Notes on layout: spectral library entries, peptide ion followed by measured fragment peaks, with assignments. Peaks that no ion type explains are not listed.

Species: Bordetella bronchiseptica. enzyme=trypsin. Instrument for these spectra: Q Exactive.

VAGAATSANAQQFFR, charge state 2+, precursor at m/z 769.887
101.071 379 imm. Q
112.087 124 imm. R-NH3
120.081 398 imm. F
129.066 341 int(AG)
143.117 455 a2
155.081 275 int(AT-H2O)
158.093 147 y1-NH3
171.113 612 b2
173.092 108 int(AT)
175.119 999 y1
186.087 176 int(AN)
200.103 614 int(AQ)
228.134 804 b3
271.141 313 int(AGAA)
271.175 338 a4
299.170 417 b4
322.188 178 y2
469.254 188 y3
597.311 160 y4
725.371 243 y5
796.411 196 y6
910.449 483 y7
981.486 486 y8
1068.521 654 y9
1169.570 729 y10
1240.604 419 y11
1368.666 184 y13
Probability: 0.99

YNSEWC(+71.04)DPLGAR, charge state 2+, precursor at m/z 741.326
101.071 142 int(GA-CO)
102.055 229 imm. E
112.087 83 imm. R-NH3
129.066 128 int(GA)
136.076 999 imm. Y
158.092 119 y1-NH3
159.091 258 imm. W
171.112 104 int(LG)
175.119 487 y1
202.083 98 int(NS)
250.119 67 a2
261.086 136 b2-NH3
278.113 264 b2
303.177 138 y3
347.136 72 b3-H2O
513.313 887 y5
628.338 92 y6
802.386 240 y7
988.458 212 y8
1117.506 83 y9
1204.542 143 y10
Probability: 0.90